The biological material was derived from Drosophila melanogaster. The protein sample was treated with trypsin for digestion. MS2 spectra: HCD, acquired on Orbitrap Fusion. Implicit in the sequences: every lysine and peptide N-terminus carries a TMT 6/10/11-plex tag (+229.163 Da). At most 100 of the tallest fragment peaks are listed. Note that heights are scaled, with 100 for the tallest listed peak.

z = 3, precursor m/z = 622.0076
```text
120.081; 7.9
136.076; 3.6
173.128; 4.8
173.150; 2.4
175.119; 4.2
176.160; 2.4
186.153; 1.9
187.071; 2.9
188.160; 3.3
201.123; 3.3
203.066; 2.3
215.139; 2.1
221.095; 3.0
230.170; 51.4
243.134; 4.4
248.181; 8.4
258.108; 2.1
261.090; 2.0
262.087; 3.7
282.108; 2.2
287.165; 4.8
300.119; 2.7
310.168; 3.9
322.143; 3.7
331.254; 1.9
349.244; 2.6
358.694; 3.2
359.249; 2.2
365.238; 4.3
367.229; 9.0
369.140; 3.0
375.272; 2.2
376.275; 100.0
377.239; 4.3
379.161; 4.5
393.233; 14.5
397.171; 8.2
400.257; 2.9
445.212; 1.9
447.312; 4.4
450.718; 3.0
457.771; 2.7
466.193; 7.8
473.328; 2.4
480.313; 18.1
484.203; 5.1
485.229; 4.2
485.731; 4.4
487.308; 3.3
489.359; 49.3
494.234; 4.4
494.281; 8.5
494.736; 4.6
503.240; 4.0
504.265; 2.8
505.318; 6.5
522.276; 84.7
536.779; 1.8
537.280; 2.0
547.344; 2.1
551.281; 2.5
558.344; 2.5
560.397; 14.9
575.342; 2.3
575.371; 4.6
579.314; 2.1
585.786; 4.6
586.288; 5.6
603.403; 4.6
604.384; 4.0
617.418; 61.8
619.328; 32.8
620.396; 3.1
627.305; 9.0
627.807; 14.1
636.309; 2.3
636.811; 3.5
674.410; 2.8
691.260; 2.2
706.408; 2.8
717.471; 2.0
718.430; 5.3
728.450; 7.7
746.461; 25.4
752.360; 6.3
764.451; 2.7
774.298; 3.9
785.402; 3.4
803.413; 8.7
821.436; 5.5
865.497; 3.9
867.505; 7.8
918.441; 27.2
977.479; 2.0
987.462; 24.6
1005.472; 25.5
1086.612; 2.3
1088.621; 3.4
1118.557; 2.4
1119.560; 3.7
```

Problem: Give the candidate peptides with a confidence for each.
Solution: YEPPSDSLEGAIK (99%)

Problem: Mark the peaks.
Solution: y1+ at 376.28, y2+ at 489.36, y3+ at 560.40, y4+ at 617.42, y5+ at 746.46, b1+ at 393.23, b2+ at 522.28, b3+ at 619.33, b5+ at 803.41, b6+ at 918.44, b7+ at 1005.47, b8+ at 1118.56, y1-NH3+ at 359.25, y5-H2O+ at 728.45, b2-H2O+ at 504.27, b5-H2O+ at 785.40, b7-H2O+ at 987.46, a1+ at 365.24, a2+ at 494.28, a7+ at 977.48, int. SL-CO at 173.13, int. EG at 187.07, int. SL at 201.12, int. SD at 203.07, int. LE-CO at 215.14, int. LE at 243.13, int. EGA at 258.11, int. PSD-H2O at 282.11, int. PSD at 300.12, int. PPSD at 397.17, int. PPSDS at 484.20, imm. Y at 136.08, whole tag at 230.17